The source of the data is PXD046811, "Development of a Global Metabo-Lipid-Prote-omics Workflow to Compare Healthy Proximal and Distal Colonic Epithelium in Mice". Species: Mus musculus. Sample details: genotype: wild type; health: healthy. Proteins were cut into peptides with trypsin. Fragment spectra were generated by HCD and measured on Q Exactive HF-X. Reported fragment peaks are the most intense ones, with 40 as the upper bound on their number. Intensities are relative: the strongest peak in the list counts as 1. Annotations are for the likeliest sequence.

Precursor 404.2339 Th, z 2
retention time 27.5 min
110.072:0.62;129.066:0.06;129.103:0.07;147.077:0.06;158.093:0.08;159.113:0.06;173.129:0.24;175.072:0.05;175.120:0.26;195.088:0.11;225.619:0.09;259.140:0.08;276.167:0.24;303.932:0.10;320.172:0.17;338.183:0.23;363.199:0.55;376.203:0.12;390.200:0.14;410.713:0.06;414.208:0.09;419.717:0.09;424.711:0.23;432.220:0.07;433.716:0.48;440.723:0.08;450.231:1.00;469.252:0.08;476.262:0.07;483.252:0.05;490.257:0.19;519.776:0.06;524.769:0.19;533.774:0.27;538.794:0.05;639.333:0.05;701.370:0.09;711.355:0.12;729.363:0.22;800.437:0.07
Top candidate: none found